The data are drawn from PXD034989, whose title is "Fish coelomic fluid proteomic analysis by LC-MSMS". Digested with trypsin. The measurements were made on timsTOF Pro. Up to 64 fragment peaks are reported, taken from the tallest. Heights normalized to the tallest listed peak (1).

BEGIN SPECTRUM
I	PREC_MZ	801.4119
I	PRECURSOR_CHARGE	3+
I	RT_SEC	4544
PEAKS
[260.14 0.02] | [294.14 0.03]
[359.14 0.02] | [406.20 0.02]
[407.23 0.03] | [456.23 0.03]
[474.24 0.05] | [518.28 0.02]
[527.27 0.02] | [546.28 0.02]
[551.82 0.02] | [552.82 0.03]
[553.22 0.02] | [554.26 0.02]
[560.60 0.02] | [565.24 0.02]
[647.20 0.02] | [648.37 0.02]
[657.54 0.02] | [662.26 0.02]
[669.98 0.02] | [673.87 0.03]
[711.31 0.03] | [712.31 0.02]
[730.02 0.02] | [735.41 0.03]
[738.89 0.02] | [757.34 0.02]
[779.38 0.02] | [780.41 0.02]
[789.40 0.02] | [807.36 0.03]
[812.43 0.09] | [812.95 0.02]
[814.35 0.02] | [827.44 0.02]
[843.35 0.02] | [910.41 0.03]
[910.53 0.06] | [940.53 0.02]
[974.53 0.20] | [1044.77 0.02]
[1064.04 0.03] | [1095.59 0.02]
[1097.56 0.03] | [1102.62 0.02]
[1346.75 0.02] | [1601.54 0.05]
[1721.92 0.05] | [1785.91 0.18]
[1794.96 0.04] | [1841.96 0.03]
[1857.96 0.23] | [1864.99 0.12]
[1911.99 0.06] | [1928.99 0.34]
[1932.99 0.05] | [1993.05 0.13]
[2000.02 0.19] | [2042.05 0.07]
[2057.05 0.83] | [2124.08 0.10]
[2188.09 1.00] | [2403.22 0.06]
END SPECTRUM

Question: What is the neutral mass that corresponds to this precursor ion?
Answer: 2401.214 Da, i.e. (m/z − 1.00728) × 3.

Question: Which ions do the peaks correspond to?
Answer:
* 407.23 = y3 +IM(ox)K
* 648.37 = y6 +GAL
* 735.41 = y7 +S
* 974.53 = y10 +PAA
* 1102.62 = y11 +K
* 551.82 = y11^2
* 1346.75 = y13 +IM
* 673.87 = y13^2
* 812.43 = y15^2 +NY
* 1857.96 = y17 +AY
* 1928.99 = y18 +A
* 2000.02 = y19 +A
* 2057.05 = y20 +G
* 2188.09 = y21 +M
* 474.24 = b5
* 779.38 = b8 +AAY
* 789.40 = y8-NH3
* 910.53 = y10-CH4SO
* 1864.99 = y18-CH4SO
* 1911.99 = y18-NH3
* 1993.05 = y20-CH4SO
* 2124.08 = y21-CH4SO
* 456.23 = b5-H2O
* 527.27 = b6-H2O
* 554.26 = internal YNYI

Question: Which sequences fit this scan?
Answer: TLMGAAAYNYIMKPAASGALIM(ox)K, probability 0.99